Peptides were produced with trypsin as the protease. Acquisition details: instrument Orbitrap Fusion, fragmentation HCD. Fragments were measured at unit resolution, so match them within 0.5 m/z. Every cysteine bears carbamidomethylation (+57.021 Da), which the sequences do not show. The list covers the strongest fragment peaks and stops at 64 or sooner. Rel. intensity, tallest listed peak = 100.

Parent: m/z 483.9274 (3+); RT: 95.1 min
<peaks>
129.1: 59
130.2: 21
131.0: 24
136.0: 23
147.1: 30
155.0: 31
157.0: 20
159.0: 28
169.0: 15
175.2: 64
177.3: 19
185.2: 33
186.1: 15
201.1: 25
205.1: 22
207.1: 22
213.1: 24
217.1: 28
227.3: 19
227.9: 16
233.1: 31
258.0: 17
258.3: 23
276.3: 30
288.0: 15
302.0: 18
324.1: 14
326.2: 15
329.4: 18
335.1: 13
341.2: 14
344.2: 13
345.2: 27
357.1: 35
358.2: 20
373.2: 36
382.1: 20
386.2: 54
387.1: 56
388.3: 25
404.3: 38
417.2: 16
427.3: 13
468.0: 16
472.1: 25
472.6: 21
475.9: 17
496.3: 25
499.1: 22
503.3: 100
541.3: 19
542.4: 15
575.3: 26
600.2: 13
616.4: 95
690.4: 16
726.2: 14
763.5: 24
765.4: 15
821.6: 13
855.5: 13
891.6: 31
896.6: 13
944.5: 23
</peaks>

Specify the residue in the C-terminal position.
Lysine, written K.

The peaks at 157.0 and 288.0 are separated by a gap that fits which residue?
Delta = 131.0; match: methionine (M) (residue mass 131.0).

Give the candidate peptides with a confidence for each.
VGMLASAGFLVQEK, 0.99

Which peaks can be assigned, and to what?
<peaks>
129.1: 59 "a2 or y1-18"
130.2: 21 "unknown"
131.0: 24 "unknown"
136.0: 23 "unknown"
147.1: 30 "y1"
155.0: 31 "unknown"
157.0: 20 "b2"
159.0: 28 "unknown"
169.0: 15 "unknown"
175.2: 64 "unknown"
177.3: 19 "unknown"
185.2: 33 "unknown"
186.1: 15 "unknown"
201.1: 25 "unknown"
205.1: 22 "unknown"
207.1: 22 "unknown"
213.1: 24 "unknown"
217.1: 28 "unknown"
227.3: 19 "unknown"
227.9: 16 "unknown"
233.1: 31 "unknown"
258.0: 17 "unknown"
258.3: 23 "unknown"
276.3: 30 "y2"
288.0: 15 "b3"
302.0: 18 "unknown"
324.1: 14 "unknown"
326.2: 15 "unknown"
329.4: 18 "unknown"
335.1: 13 "unknown"
341.2: 14 "unknown"
344.2: 13 "b8^2"
345.2: 27 "unknown"
357.1: 35 "unknown"
358.2: 20 "unknown"
373.2: 36 "unknown"
382.1: 20 "unknown"
386.2: 54 "unknown"
387.1: 56 "unknown"
388.3: 25 "unknown"
404.3: 38 "y3"
417.2: 16 "unknown"
427.3: 13 "unknown"
468.0: 16 "unknown"
472.1: 25 "unknown"
472.6: 21 "unknown"
475.9: 17 "unknown"
496.3: 25 "unknown"
499.1: 22 "unknown"
503.3: 100 "y4"
541.3: 19 "b6-18"
542.4: 15 "unknown"
575.3: 26 "unknown"
600.2: 13 "unknown"
616.4: 95 "y5"
690.4: 16 "unknown"
726.2: 14 "unknown"
763.5: 24 "y6"
765.4: 15 "unknown"
821.6: 13 "unknown"
855.5: 13 "unknown"
891.6: 31 "y8"
896.6: 13 "unknown"
944.5: 23 "unknown"
</peaks>

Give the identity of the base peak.
The peak at m/z 503.3 is y4: the last 4 residues (VQEK), charge 1+.

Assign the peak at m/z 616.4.
m/z 616.4, ion y5, the last 5 residues (LVQEK), charge 1+.